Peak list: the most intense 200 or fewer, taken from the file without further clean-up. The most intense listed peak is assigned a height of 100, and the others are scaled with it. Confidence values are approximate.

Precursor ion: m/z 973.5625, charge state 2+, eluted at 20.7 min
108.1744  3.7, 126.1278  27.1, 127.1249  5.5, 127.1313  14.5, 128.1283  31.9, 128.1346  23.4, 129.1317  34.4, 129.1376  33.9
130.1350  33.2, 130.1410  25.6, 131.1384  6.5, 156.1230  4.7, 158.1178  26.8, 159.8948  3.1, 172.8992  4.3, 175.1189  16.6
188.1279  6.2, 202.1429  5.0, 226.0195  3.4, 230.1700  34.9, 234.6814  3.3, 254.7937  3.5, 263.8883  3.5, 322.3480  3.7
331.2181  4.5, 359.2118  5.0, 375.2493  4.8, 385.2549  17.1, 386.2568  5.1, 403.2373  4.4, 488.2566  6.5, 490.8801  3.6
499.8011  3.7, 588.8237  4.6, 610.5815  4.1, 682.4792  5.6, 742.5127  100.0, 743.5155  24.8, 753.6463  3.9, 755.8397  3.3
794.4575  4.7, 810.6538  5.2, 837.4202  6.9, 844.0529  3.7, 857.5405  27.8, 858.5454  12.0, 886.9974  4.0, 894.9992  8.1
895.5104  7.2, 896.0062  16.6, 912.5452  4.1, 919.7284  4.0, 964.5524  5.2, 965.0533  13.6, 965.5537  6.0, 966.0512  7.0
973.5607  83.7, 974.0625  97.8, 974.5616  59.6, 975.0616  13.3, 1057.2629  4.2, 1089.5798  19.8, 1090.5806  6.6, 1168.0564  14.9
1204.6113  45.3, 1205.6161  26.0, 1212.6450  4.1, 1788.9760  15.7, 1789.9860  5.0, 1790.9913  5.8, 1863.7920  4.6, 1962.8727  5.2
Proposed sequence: [+229.1629]-EEEK[+229.1629]DDK[+229.1629]PIR
Reliability: 99%
Elemental formula: C76[13C]12H147N18[15N]3O27; Precursor error: +0.8 ppm; Bond coverage: 6 of 9; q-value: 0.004; Source protein: 26S proteasome regulatory subunit 7 (Psmc2, P46471); Location: 14-23; Precursor neutral mass: 1945.110 Da
Marked peaks: 126.13 reporter, 127.12 reporter, 127.13 reporter, 128.13 reporter, 128.13 reporter, 129.13 reporter, 129.14 reporter, 130.14 reporter, 130.14 reporter, 131.14 reporter, 175.12 y1+, 230.17 cleaved tag, 331.22 a1+, 359.21 b1+, 385.25 y3+, 386.26 y3+ 13C, 488.26 b2+, 742.51 y4+, 743.52 y4+ 13C, 794.46 y9++, 857.54 y5+, 858.55 y5+ 13C, 964.55 p-H2O++, 965.05 p-NH3++, 965.55 p-NH3++ 13C, 966.05 p-NH3++ 13C2, 973.56 p++, 974.06 p++ 13C, 974.56 p++ 13C2, 975.06 p++ 13C3, 1089.58 b5+, 1090.58 b5+ 13C, 1204.61 b6+, 1205.62 b6+ 13C

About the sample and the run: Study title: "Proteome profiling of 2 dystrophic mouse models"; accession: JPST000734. Organism(s): Mus musculus. Sample conditions: strain: C57BL/6 background; material: tibialis anterior muscle; health: mixed: healthy and Duchenne muscular dystrophy models; multiplexed genotypes: wild type, mdx, mdx52 (3 mice each); fraction: IEF fraction 52. Digest: trypsin. The instrument in this experiment was Q Exactive; ions were fragmented by HCD.